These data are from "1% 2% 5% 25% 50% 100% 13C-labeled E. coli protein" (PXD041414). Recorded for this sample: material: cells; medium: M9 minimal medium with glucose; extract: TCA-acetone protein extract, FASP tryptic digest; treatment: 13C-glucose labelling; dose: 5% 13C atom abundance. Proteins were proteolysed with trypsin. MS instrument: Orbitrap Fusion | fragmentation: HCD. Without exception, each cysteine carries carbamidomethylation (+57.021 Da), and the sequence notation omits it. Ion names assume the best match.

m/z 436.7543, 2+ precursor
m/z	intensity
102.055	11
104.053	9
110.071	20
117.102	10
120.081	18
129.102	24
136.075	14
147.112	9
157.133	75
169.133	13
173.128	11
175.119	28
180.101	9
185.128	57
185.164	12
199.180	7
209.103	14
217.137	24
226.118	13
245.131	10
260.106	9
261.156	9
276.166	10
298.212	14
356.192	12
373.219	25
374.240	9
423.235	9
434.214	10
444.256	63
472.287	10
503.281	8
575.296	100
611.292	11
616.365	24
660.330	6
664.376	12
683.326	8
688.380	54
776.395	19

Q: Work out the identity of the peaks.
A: imm(M) at 104.053; a2 at 157.133; y1 at 175.119; b2 at 185.128; int IM-CO at 217.137; int IM at 245.131; y2 at 276.166; b3 at 298.212; y3-NH3 at 356.192; y3 at 373.219; y4 at 444.256; y5 at 575.296; y6 at 688.380

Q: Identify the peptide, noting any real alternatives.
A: ALIMAPTR
Chance of being right: 0.99